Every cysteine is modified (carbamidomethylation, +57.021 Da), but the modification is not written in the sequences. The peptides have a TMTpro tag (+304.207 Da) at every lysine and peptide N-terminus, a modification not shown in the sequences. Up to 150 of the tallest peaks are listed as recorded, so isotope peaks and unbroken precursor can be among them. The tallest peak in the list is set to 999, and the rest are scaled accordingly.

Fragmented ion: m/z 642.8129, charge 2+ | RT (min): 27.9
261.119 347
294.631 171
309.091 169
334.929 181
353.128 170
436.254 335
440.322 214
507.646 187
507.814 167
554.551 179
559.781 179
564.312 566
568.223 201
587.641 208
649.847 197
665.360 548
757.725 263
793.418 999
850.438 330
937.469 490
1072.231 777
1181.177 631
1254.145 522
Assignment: MQTQGSSNQ (prob. 99%)
Theoretical neutral mass: 1283.6101 Da
Matched intensity: 45%
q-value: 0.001
Neutral mass: 1283.611 Da
Residues the ladder does not order: N8-Q9
Assigned peaks:
  261.119 y2
  436.254 b1
  564.312 b2
  665.360 b3
  793.418 b4
  850.438 b5
  937.469 b6

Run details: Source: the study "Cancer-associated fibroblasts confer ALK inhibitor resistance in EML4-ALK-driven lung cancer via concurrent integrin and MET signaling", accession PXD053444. The sample was taken from Homo sapiens. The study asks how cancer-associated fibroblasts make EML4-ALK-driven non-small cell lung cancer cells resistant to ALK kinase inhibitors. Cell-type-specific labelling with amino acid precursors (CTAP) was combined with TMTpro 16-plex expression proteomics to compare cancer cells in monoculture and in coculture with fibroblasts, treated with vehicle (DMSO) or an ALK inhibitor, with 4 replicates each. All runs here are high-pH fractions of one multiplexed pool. The sample: run type: fraction series; extract: whole proteome (no phospho-enrichment); tmt channels: vehicle (DMSO) or ALK inhibitor (AL1), monoculture or coculture with fibroblasts, 4 replicates each; fraction: 08. Peptides were generated by digestion with trypsin. Spectra from Q Exactive.